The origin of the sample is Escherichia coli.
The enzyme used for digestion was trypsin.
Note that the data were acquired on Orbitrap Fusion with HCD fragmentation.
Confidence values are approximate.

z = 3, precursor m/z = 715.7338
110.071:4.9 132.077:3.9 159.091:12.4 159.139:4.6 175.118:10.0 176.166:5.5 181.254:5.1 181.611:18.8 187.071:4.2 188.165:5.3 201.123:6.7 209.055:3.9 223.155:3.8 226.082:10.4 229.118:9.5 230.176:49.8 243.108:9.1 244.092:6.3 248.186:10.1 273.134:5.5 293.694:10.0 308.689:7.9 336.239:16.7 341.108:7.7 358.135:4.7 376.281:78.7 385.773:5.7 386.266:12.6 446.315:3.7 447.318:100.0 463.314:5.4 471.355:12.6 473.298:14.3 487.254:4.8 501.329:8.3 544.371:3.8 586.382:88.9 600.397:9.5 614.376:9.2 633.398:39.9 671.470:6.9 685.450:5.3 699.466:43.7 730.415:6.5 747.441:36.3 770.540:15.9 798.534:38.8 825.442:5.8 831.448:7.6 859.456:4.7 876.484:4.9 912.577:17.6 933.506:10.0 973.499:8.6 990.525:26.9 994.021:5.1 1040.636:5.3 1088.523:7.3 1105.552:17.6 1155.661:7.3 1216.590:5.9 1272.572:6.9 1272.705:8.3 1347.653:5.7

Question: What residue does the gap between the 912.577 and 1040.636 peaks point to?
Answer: Gap: 128.059 | Match: glutamine (Q) | Residue mass: 128.059

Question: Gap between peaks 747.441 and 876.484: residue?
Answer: The spacing of 129.043 matches glutamate (E), whose residue mass is 129.043.

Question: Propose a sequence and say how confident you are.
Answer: {"LK[TMT6plex]DLVNQDGGENWAK[TMT6plex]": "99%"}

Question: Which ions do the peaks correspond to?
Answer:
447.32  y2+
586.38  b3+
376.28  y1+
699.47  b4+
633.40  y3+
798.53  b5+
747.44  y4+
990.53  y7+
912.58  b6+
1105.55  y8+
770.54  a5+
473.30  internal K[TMT6plex]D
471.36  b2+
159.09  Imm-W
933.51  y6+
293.69  b3++
243.11  internal NQ
973.50  y7-NH3+
308.69  y3-NH3++
1155.66  b8+
1088.52  y8-NH3+
671.47  a4+
730.42  y4-NH3+
1216.59  y9-NH3+
1347.65  y10+
685.45  internal K[TMT6plex]DLV
1040.64  b7+
876.48  y5+
487.25  y7-NH3++
859.46  y5-NH3+
187.07  internal GE

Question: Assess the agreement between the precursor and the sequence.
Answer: Compared with the calculated m/z (715.7283), the error amounts to +7.6 ppm.

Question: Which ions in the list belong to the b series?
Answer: b2, b3, b4, b5, b6, b7 and b8.